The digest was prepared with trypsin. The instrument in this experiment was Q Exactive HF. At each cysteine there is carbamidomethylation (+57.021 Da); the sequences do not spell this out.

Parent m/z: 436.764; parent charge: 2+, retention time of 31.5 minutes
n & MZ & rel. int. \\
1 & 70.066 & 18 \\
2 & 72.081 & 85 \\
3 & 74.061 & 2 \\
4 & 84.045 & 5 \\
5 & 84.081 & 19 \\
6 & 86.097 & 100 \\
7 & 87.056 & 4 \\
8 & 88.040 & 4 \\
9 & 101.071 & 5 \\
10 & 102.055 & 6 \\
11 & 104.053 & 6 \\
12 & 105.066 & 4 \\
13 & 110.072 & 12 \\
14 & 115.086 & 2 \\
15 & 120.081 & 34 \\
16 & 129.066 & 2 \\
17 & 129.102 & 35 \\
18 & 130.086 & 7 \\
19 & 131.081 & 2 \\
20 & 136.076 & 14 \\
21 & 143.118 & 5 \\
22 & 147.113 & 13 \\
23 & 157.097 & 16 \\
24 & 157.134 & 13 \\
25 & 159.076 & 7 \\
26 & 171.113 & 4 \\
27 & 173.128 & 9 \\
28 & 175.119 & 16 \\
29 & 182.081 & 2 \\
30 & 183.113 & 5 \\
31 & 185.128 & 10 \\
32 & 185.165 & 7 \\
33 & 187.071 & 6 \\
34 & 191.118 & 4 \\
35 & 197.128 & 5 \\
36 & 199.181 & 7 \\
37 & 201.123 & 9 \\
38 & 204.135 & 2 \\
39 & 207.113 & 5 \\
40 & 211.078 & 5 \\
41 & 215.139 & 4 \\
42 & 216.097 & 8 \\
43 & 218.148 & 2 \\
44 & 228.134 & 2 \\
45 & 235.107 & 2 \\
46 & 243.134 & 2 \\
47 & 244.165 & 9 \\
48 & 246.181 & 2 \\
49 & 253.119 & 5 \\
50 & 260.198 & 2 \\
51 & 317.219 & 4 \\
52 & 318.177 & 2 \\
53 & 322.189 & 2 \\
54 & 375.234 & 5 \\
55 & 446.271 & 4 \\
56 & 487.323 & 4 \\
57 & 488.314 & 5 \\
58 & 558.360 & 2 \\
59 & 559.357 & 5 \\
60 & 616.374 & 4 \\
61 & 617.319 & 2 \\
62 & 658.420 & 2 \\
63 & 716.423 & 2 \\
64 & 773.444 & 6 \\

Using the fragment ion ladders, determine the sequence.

Taking the precursor at m/z 436.764 with its charge of 2+, we get a neutral mass of 871.513 Da.

y ladder, read from the C-terminal end, beginning with water plus a proton (19.018):
y1 147.113: +128.095 = K
y2 260.198: +113.085 = L/I
y3 317.219: +57.021 = G
y5 487.323: +170.104 = a gap that fits A + V, or G + L/I (order open)
y6 558.360: +71.037 = A
y8 716.423: +158.063 = a gap that fits A + S, or G + T (order open)
y9 773.444: +57.021 = G
Difference between MH+ and the last y ion: 99.08 = V

b ions, from the N-terminus, starting at a proton (1.007):
b ion 157.097: +156.090 = a gap that fits R, or G + V (order open)
b ion 228.134: +71.037 = A

Between the cleavages of b 228.134 and y 558.360, by the precursor mass: 87.03 = S

That gives VGASA[170.104]GLK; these steps do not settle the rest. L is written for L/I.

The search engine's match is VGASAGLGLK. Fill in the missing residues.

GL weighs 170.106, for the gap of 170.104.
Calculated mass 871.513 Da; observed 871.513 Da.

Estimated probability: 99%
Fragment assignments: 147.113 [y1] | 260.198 [y2] | 317.219 [y3] | 487.323 [y5] | 244.165 [y5 2+] | 558.360 [y6] | 716.423 [y8] | 773.444 [y9] | 157.097 [b2] | 228.134 [b3] | 130.086 [y1-NH3] | 129.102 [a2] | 101.071 [int. GA-CO] | 129.066 [int. GA] | 131.081 [int. AS-CO] | 143.118 [int. GL-CO] | 159.076 [int. AS] | 171.113 [int. GL] | 216.097 [int. GAS] | 72.081 [imm V] | 84.081 [imm K-NH3] | 86.097 [imm L/I]